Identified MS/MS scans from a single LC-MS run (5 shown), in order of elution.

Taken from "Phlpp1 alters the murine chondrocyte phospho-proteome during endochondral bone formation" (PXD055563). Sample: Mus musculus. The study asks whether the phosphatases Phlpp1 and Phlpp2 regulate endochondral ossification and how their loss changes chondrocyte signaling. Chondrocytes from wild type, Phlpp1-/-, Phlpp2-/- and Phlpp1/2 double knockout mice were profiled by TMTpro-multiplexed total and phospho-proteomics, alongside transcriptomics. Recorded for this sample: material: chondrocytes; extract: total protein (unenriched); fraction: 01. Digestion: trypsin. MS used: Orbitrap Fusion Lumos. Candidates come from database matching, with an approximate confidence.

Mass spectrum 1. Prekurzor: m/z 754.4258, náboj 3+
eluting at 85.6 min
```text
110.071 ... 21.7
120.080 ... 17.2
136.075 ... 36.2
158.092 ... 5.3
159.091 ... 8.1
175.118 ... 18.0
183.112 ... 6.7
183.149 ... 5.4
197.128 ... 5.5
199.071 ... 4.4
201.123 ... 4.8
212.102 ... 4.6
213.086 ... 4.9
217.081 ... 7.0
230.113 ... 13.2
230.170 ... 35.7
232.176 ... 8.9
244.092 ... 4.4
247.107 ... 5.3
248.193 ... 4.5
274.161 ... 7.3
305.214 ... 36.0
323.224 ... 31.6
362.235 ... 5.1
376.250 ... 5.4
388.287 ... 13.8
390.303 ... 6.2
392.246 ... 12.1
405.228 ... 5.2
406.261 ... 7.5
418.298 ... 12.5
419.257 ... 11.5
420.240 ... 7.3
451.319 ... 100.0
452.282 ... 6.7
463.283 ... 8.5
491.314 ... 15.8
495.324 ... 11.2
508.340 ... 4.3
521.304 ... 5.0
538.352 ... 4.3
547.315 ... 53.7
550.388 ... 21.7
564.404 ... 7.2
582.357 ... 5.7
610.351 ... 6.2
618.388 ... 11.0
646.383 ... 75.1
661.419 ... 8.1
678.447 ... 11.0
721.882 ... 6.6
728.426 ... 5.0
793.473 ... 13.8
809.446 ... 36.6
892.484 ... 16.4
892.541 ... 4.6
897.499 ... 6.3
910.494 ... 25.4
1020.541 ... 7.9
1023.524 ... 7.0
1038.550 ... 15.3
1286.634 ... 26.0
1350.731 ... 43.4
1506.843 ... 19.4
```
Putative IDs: {"(tmtpro)-NQVYTQLSEVDQVK(tmtpro) at M+2": "confident"}
Modifications: a TMTpro tag on the N-terminus and a TMTpro tag on K14
Calculated mass: 2258.2404 Da
Bonds covered: 11 of 13
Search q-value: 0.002
Taxon: Mus musculus
Measured neutral mass: 2260.256 Da (M+2 peak)
Explained peaks:
```text
110.071 ... 21.7 = n/a
120.080 ... 17.2 = n/a
136.075 ... 36.2 = imm(Y)
158.092 ... 5.3 = n/a
159.091 ... 8.1 = n/a
175.118 ... 18.0 = n/a
183.112 ... 6.7 = internal LS-H2O
183.149 ... 5.4 = n/a
197.128 ... 5.5 = n/a
199.071 ... 4.4 = internal SE-H2O
201.123 ... 4.8 = internal LS
212.102 ... 4.6 = internal TQ-H2O
213.086 ... 4.9 = n/a
217.081 ... 7.0 = internal SE
230.113 ... 13.2 = internal TQ
230.170 ... 35.7 = n/a
232.176 ... 8.9 = n/a
244.092 ... 4.4 = internal DQ
247.107 ... 5.3 = n/a
248.193 ... 4.5 = n/a
274.161 ... 7.3 = n/a
305.214 ... 36.0 = tag ion
323.224 ... 31.6 = n/a
362.235 ... 5.1 = n/a
376.250 ... 5.4 = n/a
388.287 ... 13.8 = n/a
390.303 ... 6.2 = n/a
392.246 ... 12.1 = n/a
405.228 ... 5.2 = n/a
406.261 ... 7.5 = n/a
418.298 ... 12.5 = n/a
419.257 ... 11.5 = b1
420.240 ... 7.3 = n/a
451.319 ... 100.0 = y1
452.282 ... 6.7 = n/a
463.283 ... 8.5 = n/a
491.314 ... 15.8 = n/a
495.324 ... 11.2 = n/a
508.340 ... 4.3 = n/a
521.304 ... 5.0 = n/a
538.352 ... 4.3 = n/a
547.315 ... 53.7 = b2
550.388 ... 21.7 = y2
564.404 ... 7.2 = n/a
582.357 ... 5.7 = n/a
610.351 ... 6.2 = n/a
618.388 ... 11.0 = a3
646.383 ... 75.1 = b3
661.419 ... 8.1 = y3-NH3
678.447 ... 11.0 = y3
721.882 ... 6.6 = n/a
728.426 ... 5.0 = n/a
793.473 ... 13.8 = y4
809.446 ... 36.6 = b4
892.484 ... 16.4 = b5-H2O
892.541 ... 4.6 = y5
897.499 ... 6.3 = n/a
910.494 ... 25.4 = b5
1020.541 ... 7.9 = b6-H2O
1023.524 ... 7.0 = n/a
1038.550 ... 15.3 = b6
1286.634 ... 26.0 = n/a
1350.731 ... 43.4 = n/a
1506.843 ... 19.4 = n/a
```

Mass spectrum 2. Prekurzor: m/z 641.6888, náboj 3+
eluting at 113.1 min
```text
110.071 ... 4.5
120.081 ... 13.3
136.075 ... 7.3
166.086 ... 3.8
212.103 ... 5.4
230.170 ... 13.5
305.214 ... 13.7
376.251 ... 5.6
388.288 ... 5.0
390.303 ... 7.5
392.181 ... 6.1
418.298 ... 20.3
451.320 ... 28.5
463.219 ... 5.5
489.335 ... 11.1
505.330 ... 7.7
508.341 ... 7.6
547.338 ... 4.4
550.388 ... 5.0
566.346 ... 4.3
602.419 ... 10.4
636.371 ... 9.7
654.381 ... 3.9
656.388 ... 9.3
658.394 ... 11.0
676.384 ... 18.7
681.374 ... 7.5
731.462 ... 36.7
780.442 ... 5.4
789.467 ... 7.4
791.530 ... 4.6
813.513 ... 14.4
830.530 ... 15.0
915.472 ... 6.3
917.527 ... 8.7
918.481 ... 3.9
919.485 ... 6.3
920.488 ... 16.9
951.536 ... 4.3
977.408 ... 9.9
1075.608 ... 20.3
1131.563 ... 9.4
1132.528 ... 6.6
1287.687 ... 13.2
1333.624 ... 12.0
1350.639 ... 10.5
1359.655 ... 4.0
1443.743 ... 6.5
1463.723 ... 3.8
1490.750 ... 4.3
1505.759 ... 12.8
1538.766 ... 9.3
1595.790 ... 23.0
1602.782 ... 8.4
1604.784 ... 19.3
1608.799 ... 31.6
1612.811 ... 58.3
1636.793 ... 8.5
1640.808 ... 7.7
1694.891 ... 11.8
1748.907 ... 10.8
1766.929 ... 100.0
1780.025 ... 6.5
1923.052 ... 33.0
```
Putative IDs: {"(tmtpro)-ISMPDFDLNLK(tmtpro) with a sodium ion in place of a proton (+21.982 Da) (unlocalised)": "probable"}
Taxon: Mus musculus
Measured neutral mass: 1922.045 Da
Explained peaks:
```text
110.071 ... 4.5 = n/a
120.081 ... 13.3 = imm(F)
136.075 ... 7.3 = n/a
166.086 ... 3.8 = n/a
212.103 ... 5.4 = n/a
230.170 ... 13.5 = n/a
305.214 ... 13.7 = tag ion
376.251 ... 5.6 = n/a
388.288 ... 5.0 = n/a
390.303 ... 7.5 = a1
392.181 ... 6.1 = n/a
418.298 ... 20.3 = b1
451.320 ... 28.5 = y1
463.219 ... 5.5 = n/a
489.335 ... 11.1 = n/a
505.330 ... 7.7 = b2
508.341 ... 7.6 = n/a
547.338 ... 4.4 = n/a
550.388 ... 5.0 = n/a
566.346 ... 4.3 = n/a
602.419 ... 10.4 = n/a
636.371 ... 9.7 = b3
654.381 ... 3.9 = n/a
656.388 ... 9.3 = n/a
658.394 ... 11.0 = n/a
676.384 ... 18.7 = n/a
681.374 ... 7.5 = n/a
731.462 ... 36.7 = n/a
780.442 ... 5.4 = n/a
789.467 ... 7.4 = n/a
791.530 ... 4.6 = y4
813.513 ... 14.4 = n/a
830.530 ... 15.0 = n/a
915.472 ... 6.3 = n/a
917.527 ... 8.7 = n/a
918.481 ... 3.9 = n/a
919.485 ... 6.3 = n/a
920.488 ... 16.9 = n/a
951.536 ... 4.3 = n/a
977.408 ... 9.9 = n/a
1075.608 ... 20.3 = y6
1131.563 ... 9.4 = n/a
1132.528 ... 6.6 = b7
1287.687 ... 13.2 = y8
1333.624 ... 12.0 = n/a
1350.639 ... 10.5 = n/a
1359.655 ... 4.0 = b9
1443.743 ... 6.5 = n/a
1463.723 ... 3.8 = n/a
1490.750 ... 4.3 = n/a
1505.759 ... 12.8 = y10
1538.766 ... 9.3 = n/a
1595.790 ... 23.0 = n/a
1602.782 ... 8.4 = n/a
1604.784 ... 19.3 = n/a
1608.799 ... 31.6 = n/a
1612.811 ... 58.3 = n/a
1636.793 ... 8.5 = n/a
1640.808 ... 7.7 = n/a
1694.891 ... 11.8 = n/a
1748.907 ... 10.8 = n/a
1766.929 ... 100.0 = n/a
1780.025 ... 6.5 = n/a
1923.052 ... 33.0 = prec
```

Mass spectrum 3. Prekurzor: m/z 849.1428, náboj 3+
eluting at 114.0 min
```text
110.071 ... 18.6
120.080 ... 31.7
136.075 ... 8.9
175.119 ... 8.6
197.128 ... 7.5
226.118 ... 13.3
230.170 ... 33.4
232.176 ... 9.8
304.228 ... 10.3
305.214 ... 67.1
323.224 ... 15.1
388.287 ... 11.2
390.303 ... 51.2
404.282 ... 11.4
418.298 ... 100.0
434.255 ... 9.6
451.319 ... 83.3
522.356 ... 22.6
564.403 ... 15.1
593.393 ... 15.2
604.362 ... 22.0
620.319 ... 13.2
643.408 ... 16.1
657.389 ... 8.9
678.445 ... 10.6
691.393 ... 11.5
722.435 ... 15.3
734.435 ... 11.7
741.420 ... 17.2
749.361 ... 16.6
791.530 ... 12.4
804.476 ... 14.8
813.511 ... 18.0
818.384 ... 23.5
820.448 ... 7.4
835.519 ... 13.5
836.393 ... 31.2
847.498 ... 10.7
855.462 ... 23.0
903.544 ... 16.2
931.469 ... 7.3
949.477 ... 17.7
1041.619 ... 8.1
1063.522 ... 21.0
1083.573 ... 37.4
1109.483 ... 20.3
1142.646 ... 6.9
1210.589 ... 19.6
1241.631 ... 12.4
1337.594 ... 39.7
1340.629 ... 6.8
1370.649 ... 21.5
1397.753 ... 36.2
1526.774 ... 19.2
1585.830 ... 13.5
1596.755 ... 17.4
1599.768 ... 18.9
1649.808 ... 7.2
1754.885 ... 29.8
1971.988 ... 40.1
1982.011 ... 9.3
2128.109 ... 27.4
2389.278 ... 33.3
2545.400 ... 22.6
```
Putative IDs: {"(tmtpro)-LPQFGISTPGSDLDINIK(tmtpro), carrying a sodium ion in place of a proton (+21.982 Da) at an undetermined site": "probable"}
Taxon: Mus musculus
Measured neutral mass: 2544.407 Da
Explained peaks:
```text
110.071 ... 18.6 = n/a
120.080 ... 31.7 = imm(F)
136.075 ... 8.9 = n/a
175.119 ... 8.6 = n/a
197.128 ... 7.5 = n/a
226.118 ... 13.3 = n/a
230.170 ... 33.4 = n/a
232.176 ... 9.8 = n/a
304.228 ... 10.3 = n/a
305.214 ... 67.1 = tag ion
323.224 ... 15.1 = n/a
388.287 ... 11.2 = n/a
390.303 ... 51.2 = a1
404.282 ... 11.4 = n/a
418.298 ... 100.0 = b1
434.255 ... 9.6 = n/a
451.319 ... 83.3 = y1
522.356 ... 22.6 = n/a
564.403 ... 15.1 = y2
593.393 ... 15.2 = n/a
604.362 ... 22.0 = n/a
620.319 ... 13.2 = n/a
643.408 ... 16.1 = b3
657.389 ... 8.9 = n/a
678.445 ... 10.6 = y3
691.393 ... 11.5 = n/a
722.435 ... 15.3 = n/a
734.435 ... 11.7 = n/a
741.420 ... 17.2 = n/a
749.361 ... 16.6 = n/a
791.530 ... 12.4 = y4
804.476 ... 14.8 = n/a
813.511 ... 18.0 = n/a
818.384 ... 23.5 = n/a
820.448 ... 7.4 = n/a
835.519 ... 13.5 = n/a
836.393 ... 31.2 = n/a
847.498 ... 10.7 = b5
855.462 ... 23.0 = n/a
903.544 ... 16.2 = n/a
931.469 ... 7.3 = n/a
949.477 ... 17.7 = n/a
1041.619 ... 8.1 = y6
1063.522 ... 21.0 = n/a
1083.573 ... 37.4 = n/a
1109.483 ... 20.3 = n/a
1142.646 ... 6.9 = n/a
1210.589 ... 19.6 = n/a
1241.631 ... 12.4 = n/a
1337.594 ... 39.7 = n/a
1340.629 ... 6.8 = n/a
1370.649 ... 21.5 = n/a
1397.753 ... 36.2 = y10
1526.774 ... 19.2 = n/a
1585.830 ... 13.5 = y12
1596.755 ... 17.4 = n/a
1599.768 ... 18.9 = n/a
1649.808 ... 7.2 = n/a
1754.885 ... 29.8 = b14
1971.988 ... 40.1 = n/a
1982.011 ... 9.3 = b16
2128.109 ... 27.4 = y17
2389.278 ... 33.3 = n/a
2545.400 ... 22.6 = prec
```

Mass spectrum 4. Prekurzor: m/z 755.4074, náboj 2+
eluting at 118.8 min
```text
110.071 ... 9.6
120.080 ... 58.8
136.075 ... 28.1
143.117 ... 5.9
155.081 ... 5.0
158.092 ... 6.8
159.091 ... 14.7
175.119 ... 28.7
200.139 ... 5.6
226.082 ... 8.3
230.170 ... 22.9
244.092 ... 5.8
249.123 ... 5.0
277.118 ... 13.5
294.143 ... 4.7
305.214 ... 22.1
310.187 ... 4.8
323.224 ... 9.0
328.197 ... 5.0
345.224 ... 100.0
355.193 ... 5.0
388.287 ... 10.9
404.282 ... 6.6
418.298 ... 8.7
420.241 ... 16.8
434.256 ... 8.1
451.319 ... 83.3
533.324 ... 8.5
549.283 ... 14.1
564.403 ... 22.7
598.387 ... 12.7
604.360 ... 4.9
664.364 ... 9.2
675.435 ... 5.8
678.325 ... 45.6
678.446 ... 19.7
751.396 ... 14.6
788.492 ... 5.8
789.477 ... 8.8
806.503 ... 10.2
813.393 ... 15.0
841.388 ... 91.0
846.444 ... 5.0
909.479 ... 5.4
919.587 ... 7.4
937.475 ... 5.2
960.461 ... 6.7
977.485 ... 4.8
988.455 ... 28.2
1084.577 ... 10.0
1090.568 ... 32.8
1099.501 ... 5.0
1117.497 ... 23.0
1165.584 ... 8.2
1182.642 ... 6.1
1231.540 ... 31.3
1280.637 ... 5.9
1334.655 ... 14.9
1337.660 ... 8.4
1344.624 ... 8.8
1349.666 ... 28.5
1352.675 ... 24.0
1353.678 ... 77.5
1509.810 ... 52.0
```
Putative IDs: {"(tmtpro)-DLMSWIN(deam)GIR": "confident"}
Modifications: a TMTpro tag on the N-terminus and deamidation on N7
Calculated mass: 1508.7982 Da
Bonds covered: 7 of 9
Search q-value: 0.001
Taxon: Mus musculus
Measured neutral mass: 1508.800 Da
Explained peaks:
```text
110.071 ... 9.6 = n/a
120.080 ... 58.8 = n/a
136.075 ... 28.1 = n/a
143.117 ... 5.9 = n/a
155.081 ... 5.0 = n/a
158.092 ... 6.8 = y1-NH3
159.091 ... 14.7 = imm(W)
175.119 ... 28.7 = y1
200.139 ... 5.6 = n/a
226.082 ... 8.3 = n/a
230.170 ... 22.9 = n/a
244.092 ... 5.8 = n/a
249.123 ... 5.0 = n/a
277.118 ... 13.5 = n/a
294.143 ... 4.7 = n/a
305.214 ... 22.1 = tag ion
310.187 ... 4.8 = n/a
323.224 ... 9.0 = n/a
328.197 ... 5.0 = y3-NH3
345.224 ... 100.0 = y3
355.193 ... 5.0 = n/a
388.287 ... 10.9 = n/a
404.282 ... 6.6 = n/a
418.298 ... 8.7 = n/a
420.241 ... 16.8 = b1
434.256 ... 8.1 = n/a
451.319 ... 83.3 = n/a
533.324 ... 8.5 = b2
549.283 ... 14.1 = n/a
564.403 ... 22.7 = n/a
598.387 ... 12.7 = n/a
604.360 ... 4.9 = n/a
664.364 ... 9.2 = b3
675.435 ... 5.8 = n/a
678.325 ... 45.6 = n/a
678.446 ... 19.7 = n/a
751.396 ... 14.6 = b4
788.492 ... 5.8 = n/a
789.477 ... 8.8 = n/a
806.503 ... 10.2 = n/a
813.393 ... 15.0 = n/a
841.388 ... 91.0 = n/a
846.444 ... 5.0 = y7
909.479 ... 5.4 = a5
919.587 ... 7.4 = n/a
937.475 ... 5.2 = b5
960.461 ... 6.7 = y8-NH3
977.485 ... 4.8 = y8
988.455 ... 28.2 = n/a
1084.577 ... 10.0 = n/a
1090.568 ... 32.8 = y9
1099.501 ... 5.0 = n/a
1117.497 ... 23.0 = n/a
1165.584 ... 8.2 = b7
1182.642 ... 6.1 = n/a
1231.540 ... 31.3 = n/a
1280.637 ... 5.9 = n/a
1334.655 ... 14.9 = n/a
1337.660 ... 8.4 = n/a
1344.624 ... 8.8 = n/a
1349.666 ... 28.5 = n/a
1352.675 ... 24.0 = n/a
1353.678 ... 77.5 = n/a
1509.810 ... 52.0 = prec
```

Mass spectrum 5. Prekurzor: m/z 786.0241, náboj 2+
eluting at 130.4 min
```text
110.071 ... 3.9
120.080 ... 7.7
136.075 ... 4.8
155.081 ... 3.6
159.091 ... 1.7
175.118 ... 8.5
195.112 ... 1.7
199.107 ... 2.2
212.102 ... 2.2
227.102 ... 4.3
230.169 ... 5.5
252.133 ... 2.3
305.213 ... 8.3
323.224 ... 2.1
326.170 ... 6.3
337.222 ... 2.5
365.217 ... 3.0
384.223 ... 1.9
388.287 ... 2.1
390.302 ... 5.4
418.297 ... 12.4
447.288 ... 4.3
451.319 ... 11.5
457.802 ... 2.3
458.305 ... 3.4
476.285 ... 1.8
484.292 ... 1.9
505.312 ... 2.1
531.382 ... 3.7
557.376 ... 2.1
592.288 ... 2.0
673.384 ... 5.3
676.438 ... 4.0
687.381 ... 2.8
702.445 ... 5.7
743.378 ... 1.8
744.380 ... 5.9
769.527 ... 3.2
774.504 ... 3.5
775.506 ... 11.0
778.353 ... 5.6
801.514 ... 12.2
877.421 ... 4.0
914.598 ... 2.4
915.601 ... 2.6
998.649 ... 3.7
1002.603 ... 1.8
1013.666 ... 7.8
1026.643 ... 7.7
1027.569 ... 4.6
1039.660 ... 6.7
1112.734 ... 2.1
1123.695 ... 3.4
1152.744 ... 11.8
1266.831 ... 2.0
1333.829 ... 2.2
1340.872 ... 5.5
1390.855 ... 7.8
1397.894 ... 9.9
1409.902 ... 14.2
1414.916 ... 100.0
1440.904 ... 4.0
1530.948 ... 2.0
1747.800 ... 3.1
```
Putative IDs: {"(tmtpro)-LLGNVLVVVLAR at M+1": "confident"}
Modifications: a TMTpro tag on the N-terminus
Calculated mass: 1569.0302 Da
Bonds covered: 8 of 11
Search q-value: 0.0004
Measured neutral mass: 1570.034 Da (M+1 peak)
Explained peaks:
```text
110.071 ... 3.9 = n/a
120.080 ... 7.7 = n/a
136.075 ... 4.8 = n/a
155.081 ... 3.6 = n/a
159.091 ... 1.7 = n/a
175.118 ... 8.5 = y1
195.112 ... 1.7 = n/a
199.107 ... 2.2 = n/a
212.102 ... 2.2 = n/a
227.102 ... 4.3 = n/a
230.169 ... 5.5 = n/a
252.133 ... 2.3 = n/a
305.213 ... 8.3 = tag ion
323.224 ... 2.1 = n/a
326.170 ... 6.3 = n/a
337.222 ... 2.5 = n/a
365.217 ... 3.0 = n/a
384.223 ... 1.9 = internal LGNV
388.287 ... 2.1 = n/a
390.302 ... 5.4 = a1
418.297 ... 12.4 = b1
447.288 ... 4.3 = n/a
451.319 ... 11.5 = n/a
457.802 ... 2.3 = n/a
458.305 ... 3.4 = y4
476.285 ... 1.8 = n/a
484.292 ... 1.9 = n/a
505.312 ... 2.1 = n/a
531.382 ... 3.7 = b2
557.376 ... 2.1 = y5
592.288 ... 2.0 = n/a
673.384 ... 5.3 = n/a
676.438 ... 4.0 = n/a
687.381 ... 2.8 = n/a
702.445 ... 5.7 = b4
743.378 ... 1.8 = n/a
744.380 ... 5.9 = n/a
769.527 ... 3.2 = y7
774.504 ... 3.5 = n/a
775.506 ... 11.0 = n/a
778.353 ... 5.6 = n/a
801.514 ... 12.2 = b5
877.421 ... 4.0 = n/a
914.598 ... 2.4 = b6
915.601 ... 2.6 = b6 iso1
998.649 ... 3.7 = n/a
1002.603 ... 1.8 = n/a
1013.666 ... 7.8 = b7
1026.643 ... 7.7 = n/a
1027.569 ... 4.6 = n/a
1039.660 ... 6.7 = y10
1112.734 ... 2.1 = b8
1123.695 ... 3.4 = n/a
1152.744 ... 11.8 = y11
1266.831 ... 2.0 = n/a
1333.829 ... 2.2 = n/a
1340.872 ... 5.5 = n/a
1390.855 ... 7.8 = n/a
1397.894 ... 9.9 = n/a
1409.902 ... 14.2 = n/a
1414.916 ... 100.0 = n/a
1440.904 ... 4.0 = n/a
1530.948 ... 2.0 = n/a
1747.800 ... 3.1 = n/a
```